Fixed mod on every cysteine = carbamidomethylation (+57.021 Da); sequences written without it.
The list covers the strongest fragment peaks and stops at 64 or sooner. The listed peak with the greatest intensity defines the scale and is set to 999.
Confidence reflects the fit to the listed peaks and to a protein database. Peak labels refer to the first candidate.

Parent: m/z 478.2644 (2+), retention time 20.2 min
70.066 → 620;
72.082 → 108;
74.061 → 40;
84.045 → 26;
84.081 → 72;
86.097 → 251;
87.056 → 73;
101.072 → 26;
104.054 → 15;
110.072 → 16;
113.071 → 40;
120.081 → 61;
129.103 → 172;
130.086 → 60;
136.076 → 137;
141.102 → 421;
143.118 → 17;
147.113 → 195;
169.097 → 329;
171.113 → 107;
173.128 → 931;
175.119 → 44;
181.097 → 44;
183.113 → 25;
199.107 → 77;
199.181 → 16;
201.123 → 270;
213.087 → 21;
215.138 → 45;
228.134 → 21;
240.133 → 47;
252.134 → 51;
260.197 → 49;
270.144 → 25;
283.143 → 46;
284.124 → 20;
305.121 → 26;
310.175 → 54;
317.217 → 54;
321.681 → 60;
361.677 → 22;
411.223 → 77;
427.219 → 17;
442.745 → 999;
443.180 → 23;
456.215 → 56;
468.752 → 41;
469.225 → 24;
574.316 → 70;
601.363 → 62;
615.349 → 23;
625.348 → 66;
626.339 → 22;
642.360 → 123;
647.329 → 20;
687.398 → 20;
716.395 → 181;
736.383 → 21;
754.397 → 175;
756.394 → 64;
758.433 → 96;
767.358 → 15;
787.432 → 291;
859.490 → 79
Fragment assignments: imm(P) at 70.066, imm(K-NH3) at 84.081, imm(L/I) at 86.097, imm(N) at 87.056, y1-H2O at 129.103, y1-NH3 at 130.086, a2 at 141.102, int. IG-CO at 143.118, y1 at 147.113, b2 at 169.097, int. IG at 171.113, int. NI at 228.134, b3 at 240.133, y2 at 260.197, int. PAD at 284.124, y3 at 317.217, y9(2+) at 442.745, y6 at 601.363, y7 at 716.395, y8 at 787.432
Putative peptide: APADGNIGLK
Probability: 0.99
Alternatives: n/a
Modifications: none; Molecular formula: C41H70N12O14; Calculated monoisotopic mass: 954.5134 Da; Precursor error: +0.8 ppm; Protein: Citrate transport protein (PSYICH_LOCUS4756, A0A9P0CRV4); Residues: 25-34; Species: Psylliodes chrysocephalus; Termini: one end was not made by the enzyme

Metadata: The sample was sourced from Psylliodes chrysocephalus. Experimental condition: material: whole body, adult females (pool of 4). Digestion enzyme: trypsin. Fragmentation: HCD; instrument: Q Exactive.